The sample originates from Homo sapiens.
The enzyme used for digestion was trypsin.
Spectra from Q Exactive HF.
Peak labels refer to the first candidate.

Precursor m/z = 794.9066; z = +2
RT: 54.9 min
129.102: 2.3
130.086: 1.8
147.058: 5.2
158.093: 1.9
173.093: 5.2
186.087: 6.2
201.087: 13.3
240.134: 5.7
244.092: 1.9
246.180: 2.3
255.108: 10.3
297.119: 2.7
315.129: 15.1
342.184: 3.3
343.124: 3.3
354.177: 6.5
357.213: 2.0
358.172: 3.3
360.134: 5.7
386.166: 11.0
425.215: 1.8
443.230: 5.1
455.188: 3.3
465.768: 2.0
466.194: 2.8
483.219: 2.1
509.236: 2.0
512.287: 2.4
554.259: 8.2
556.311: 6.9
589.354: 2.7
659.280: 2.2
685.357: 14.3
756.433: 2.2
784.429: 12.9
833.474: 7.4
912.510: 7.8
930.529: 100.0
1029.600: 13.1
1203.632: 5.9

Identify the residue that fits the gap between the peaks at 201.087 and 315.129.
Peak-to-peak difference 114.042; matches asparagine (N), residue mass 114.043.

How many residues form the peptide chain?
Length: 14 residues.

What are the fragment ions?
129.10 → y1-H2O
130.09 → y1-NH3
158.09 → internal-NA-CO
173.09 → a2
186.09 → internal-NA
201.09 → b2
244.09 → internal-EN
246.18 → y2
297.12 → b3-H2O
315.13 → b3
357.21 → y3-H2O
358.17 → a4
360.13 → internal-NAC[+71.0371]
386.17 → b4
443.23 → internal-PPFT
465.77 → y8²⁺
556.31 → internal-PPFTI
589.35 → y5
659.28 → b6
685.36 → internal-PPFTIE
833.47 → y7
912.51 → y8-H2O
930.53 → y8
1029.60 → y9
1203.63 → y10

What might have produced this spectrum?
AENAC[+71.0371]VPPFTIEVK 0.90